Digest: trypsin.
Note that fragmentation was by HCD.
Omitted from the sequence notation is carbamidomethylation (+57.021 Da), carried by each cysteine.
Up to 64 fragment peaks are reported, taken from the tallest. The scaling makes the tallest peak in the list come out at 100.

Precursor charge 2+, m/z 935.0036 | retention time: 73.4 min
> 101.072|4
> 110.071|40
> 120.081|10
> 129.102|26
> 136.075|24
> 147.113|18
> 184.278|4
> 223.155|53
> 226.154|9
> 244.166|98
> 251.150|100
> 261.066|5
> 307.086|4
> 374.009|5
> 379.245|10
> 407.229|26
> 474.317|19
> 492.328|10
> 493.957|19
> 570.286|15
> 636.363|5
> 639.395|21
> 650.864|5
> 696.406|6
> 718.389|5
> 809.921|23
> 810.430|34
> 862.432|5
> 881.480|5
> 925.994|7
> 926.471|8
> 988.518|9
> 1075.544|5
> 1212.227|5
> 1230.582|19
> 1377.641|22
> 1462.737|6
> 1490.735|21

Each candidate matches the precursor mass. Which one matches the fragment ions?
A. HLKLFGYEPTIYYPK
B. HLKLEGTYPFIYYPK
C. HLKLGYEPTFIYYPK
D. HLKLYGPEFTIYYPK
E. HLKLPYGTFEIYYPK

A, which is HLKLFGYEPTIYYPK. b and y ions matched to peaks: 14 for A, 9 for B, 9 for C, 9 for D and 9 for E.

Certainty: 0.99
Explained peaks: 110.071: immonium H, 120.081: immonium F, 129.102: y1-H2O+, 136.075: immonium Y, 147.113: y1+, 223.155: a2+, 226.154: y2-H2O+, 244.166: y2+, 251.150: b2+, 379.245: b3+, 407.229: y3+, 474.317: b4-H2O+, 492.328: b4+, 570.286: y4+, 639.395: b5+, 696.406: b6+, 809.921: y13++, 881.480: y7+, 925.994: precursor-H2O++, 926.471: precursor-NH3++, 988.518: b8+, 1230.582: y10+, 1490.735: y12+